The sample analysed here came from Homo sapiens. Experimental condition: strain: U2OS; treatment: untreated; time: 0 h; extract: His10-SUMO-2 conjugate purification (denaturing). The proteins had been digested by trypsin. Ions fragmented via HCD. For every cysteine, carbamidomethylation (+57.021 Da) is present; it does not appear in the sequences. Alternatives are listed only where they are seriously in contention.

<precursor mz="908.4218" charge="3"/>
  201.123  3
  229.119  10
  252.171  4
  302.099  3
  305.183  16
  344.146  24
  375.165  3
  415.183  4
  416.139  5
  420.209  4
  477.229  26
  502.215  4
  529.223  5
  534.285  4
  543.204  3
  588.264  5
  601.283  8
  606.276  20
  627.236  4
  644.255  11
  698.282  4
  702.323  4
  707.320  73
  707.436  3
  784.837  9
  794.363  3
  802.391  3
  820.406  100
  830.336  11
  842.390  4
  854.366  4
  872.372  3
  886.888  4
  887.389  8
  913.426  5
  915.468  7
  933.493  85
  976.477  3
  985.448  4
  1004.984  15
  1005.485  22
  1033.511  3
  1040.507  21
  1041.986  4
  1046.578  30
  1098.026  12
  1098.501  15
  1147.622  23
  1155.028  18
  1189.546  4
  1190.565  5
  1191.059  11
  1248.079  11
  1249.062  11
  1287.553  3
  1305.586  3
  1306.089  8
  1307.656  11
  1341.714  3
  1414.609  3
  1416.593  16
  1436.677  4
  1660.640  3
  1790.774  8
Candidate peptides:
* LDDANDAGGRNSTECTLILTEGDSAK [0.99]
Elemental formula: C108H179N33O47S; Monoisotopic mass: 2722.2352 Da; Error: +3.1 ppm; Matched intensity: 84%; Protein match: DNA topoisomerase 2-alpha (TOP2A, P11388); Protein positions: 441-466; Protein's organism: Homo sapiens; Neutral mass: 2722.244 Da; Order not shown by the fragments: G9-R10, N11-T13, S24-K26
Assigned peaks: 305.183 y3, 420.209 y4, 477.229 y5, 606.276 y6, 707.320 y7, 820.406 y8, 933.493 y9, 1046.578 y10, 1147.622 y11, 1307.656 y12, 976.477 y18++, 1004.984 y19++, 1040.507 y20++, 1098.026 y21++, 1155.028 y22++, 1190.565 y23++, 1248.079 y24++, 1305.586 y25++, 229.119 b2, 344.146 b3, 415.183 b4, 529.223 b5, 644.255 b6, 985.448 b10, 1287.553 b13, 1416.593 b14, 1790.774 b17, 588.264 y6-H2O, 802.391 y8-H2O, 915.468 y9-H2O, 627.236 b6-NH3, 1660.640 b16-NH3, 830.336 b16-H2O++, 886.888 b17-H2O++, 201.123 a2, 302.099 internal DDA, 416.139 internal DDAN, 1005.485 y19++ M+1, 1191.059 y23++ M+1, 1306.089 y25++ M+1